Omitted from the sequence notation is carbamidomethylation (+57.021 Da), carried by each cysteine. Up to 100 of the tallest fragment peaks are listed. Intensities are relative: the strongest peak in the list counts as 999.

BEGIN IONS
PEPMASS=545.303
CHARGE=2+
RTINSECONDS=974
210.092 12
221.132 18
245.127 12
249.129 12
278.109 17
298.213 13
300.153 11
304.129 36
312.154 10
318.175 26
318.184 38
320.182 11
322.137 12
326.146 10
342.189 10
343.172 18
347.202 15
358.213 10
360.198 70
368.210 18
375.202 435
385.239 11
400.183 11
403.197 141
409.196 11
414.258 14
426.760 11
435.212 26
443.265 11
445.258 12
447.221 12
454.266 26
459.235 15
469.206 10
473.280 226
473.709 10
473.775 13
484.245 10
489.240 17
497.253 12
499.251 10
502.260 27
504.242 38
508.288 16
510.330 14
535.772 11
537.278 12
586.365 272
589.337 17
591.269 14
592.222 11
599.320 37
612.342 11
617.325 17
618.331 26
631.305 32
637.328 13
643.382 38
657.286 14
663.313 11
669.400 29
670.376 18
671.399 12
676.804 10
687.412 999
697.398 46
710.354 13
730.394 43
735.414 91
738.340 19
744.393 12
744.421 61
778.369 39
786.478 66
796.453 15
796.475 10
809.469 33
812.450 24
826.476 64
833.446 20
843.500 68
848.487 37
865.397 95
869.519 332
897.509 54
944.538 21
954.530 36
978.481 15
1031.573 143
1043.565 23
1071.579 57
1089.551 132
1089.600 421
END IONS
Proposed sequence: GYT[-18.0106]VTLINAR, high, 90%
Formula: C49H80N14O14; Share of listed intensity explained: 62%; Bonds covered: 6 of 9; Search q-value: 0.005; Precursor neutral mass: 1088.591 Da
Marked peaks: b3 = 304.129 | y3-H2O = 342.189 | y3-NH3 = 343.172 | y3 = 360.198 | a4 = 375.202 | b4 = 403.197 | internal YT[-18.0106]VT = 447.221 | y4 = 473.280 | b5 = 504.242 | y9-NH3(2+) = 508.288 | y5 = 586.365 | b6-H2O = 599.320 | b6 = 617.325 | y6-H2O = 669.400 | y6-NH3 = 670.376 | y6 = 687.412 | y7 = 786.478 | y8 = 869.519 | prec = 1089.600

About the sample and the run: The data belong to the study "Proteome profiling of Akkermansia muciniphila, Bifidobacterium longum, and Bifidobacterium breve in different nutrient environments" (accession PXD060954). The sample was prepared from Akkermansia muciniphila ATCC BAA-835. Sample details: strain: ATCC BAA-835; treatment: monoculture; medium: BHI base medium; material: cell pellet; time: 24 h. Enzyme: trypsin. Measurements were performed with timsTOF Pro as the instrument.